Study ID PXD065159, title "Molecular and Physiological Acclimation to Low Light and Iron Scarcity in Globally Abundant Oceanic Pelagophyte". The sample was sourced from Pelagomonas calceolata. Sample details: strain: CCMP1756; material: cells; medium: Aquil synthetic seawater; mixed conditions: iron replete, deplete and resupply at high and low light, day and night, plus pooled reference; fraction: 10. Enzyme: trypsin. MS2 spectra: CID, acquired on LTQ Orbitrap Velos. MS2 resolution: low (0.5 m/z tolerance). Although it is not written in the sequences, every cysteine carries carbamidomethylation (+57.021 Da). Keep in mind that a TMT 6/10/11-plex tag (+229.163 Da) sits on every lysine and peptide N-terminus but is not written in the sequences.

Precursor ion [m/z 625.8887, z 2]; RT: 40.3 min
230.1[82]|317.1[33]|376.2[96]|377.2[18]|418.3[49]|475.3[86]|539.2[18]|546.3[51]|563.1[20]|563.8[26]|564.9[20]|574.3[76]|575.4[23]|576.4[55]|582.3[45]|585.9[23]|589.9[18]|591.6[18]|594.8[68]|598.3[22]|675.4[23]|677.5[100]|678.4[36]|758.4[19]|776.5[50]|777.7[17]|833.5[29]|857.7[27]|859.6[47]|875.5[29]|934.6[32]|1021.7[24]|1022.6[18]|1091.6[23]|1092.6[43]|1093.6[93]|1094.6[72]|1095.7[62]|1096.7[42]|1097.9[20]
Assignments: b1 at 317.1 | y1 at 376.2 | y1 isotope at 377.2 | b2 at 418.3 | b3 or y2 at 475.3 | b4 at 574.3 | b4 isotope at 575.4 | y3 at 576.4 | b5 at 675.4 | y4 at 677.5 | y4 isotope at 678.4 | b6-H2O at 758.4 | y5 at 776.5 | y5 isotope at 777.7 | y6 at 833.5 | b7 at 875.5 | y7 at 934.6
Best match: STGVTTVK
Estimated confidence: high, 99%
Modifications: only the fixed ones; Molecular formula: C49[13C]8H101N11[15N]2O17; Precursor mass error: -1.5 ppm; Intensity explained: 47%; Backbone bonds with an ion: 6 of 7; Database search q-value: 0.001; Measured neutral mass: 1249.763 Da; Order taken from the database: T6-V7